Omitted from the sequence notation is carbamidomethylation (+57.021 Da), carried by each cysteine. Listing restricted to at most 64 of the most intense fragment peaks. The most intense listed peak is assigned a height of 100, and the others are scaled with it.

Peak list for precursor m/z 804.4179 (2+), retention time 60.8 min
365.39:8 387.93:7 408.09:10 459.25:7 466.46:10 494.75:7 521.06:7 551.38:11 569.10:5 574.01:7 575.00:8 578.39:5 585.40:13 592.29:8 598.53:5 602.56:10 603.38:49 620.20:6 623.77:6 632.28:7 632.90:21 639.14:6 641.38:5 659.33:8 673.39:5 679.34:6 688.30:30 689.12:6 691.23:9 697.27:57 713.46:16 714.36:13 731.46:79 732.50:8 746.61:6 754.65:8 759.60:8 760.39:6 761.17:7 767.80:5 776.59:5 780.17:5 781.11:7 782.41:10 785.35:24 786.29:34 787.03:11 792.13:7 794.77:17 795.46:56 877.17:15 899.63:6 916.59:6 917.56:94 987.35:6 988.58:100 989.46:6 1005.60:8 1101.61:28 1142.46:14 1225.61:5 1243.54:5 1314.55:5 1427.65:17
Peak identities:
365.39 y3
466.46 y4
603.38 y5
731.46 y6
917.56 y7
459.25 y7++
988.58 y8
494.75 y8++
1101.61 y9
551.38 y9++
632.90 y10++
697.27 y11++
620.20 b5
691.23 b6
1005.60 b8
1142.46 b9
1243.54 b10
1314.55 b11
1427.65 b12
585.40 y5-H2O
713.46 y6-H2O
899.63 y7-H2O
673.39 b6-H2O
1225.61 b10-H2O
592.29 a5
795.46 precursor-H2O++
732.50 y6 M+1
989.46 y8 M+1
Best match: VDEYLAWQHTALR(+6)
Match confidence: 99%
PTMs: a heavy SILAC label on R13; Elemental formula: C67[13C]6H108N20O21; Theoretical neutral mass: 1606.8199 Da; Precursor error: +0.8 ppm; Explained intensity: 66%; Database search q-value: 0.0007; Measured neutral mass: 1606.821 Da; Residues the ladder does not order: V1-D2

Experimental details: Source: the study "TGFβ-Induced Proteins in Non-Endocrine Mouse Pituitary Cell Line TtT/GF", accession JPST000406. Sample species: Mus musculus. The sample: strain: TtT/GF; material: cultured cells; silac mix: vehicle (light) and SB431542 TGFβ receptor I inhibitor (heavy); fraction: fraction 8. Protease: trypsin. MS/MS acquired on LTQ Orbitrap. The fragment scans are low resolution (about ±0.5 m/z).